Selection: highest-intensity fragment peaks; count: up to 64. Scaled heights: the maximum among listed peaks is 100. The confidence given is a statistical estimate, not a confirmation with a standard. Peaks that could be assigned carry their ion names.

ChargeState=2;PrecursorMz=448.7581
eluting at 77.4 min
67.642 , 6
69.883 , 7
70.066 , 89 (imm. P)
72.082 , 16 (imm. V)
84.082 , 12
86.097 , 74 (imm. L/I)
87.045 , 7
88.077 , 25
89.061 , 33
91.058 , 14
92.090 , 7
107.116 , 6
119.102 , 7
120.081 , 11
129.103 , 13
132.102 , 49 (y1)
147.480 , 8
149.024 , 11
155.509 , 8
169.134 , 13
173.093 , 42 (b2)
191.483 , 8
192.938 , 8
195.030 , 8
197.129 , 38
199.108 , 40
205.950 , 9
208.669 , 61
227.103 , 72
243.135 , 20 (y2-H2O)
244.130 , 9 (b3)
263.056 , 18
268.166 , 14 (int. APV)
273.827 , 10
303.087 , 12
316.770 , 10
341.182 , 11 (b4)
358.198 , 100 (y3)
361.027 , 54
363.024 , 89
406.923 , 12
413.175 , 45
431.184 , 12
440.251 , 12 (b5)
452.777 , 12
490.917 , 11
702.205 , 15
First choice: TAAPVVPEL
Assignment confidence: very high
Mods: none
Molecular formula: C41H69N9O13
Theoretical neutral mass: 895.5015 Da
Explained intensity: 37%
Backbone bonds with an ion: 6 of 8
Neutral mass: 895.502 Da

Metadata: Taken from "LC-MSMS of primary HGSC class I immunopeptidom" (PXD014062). The analysed material came from Homo sapiens. Recorded for this sample: material: ovarian tumor tissue; clinical group: high-grade serous ovarian carcinoma; extract: MHC class I immunoprecipitated peptides (W6/32). Protease digestion: not performed. Tandem mass spectra were obtained on Q Exactive HF.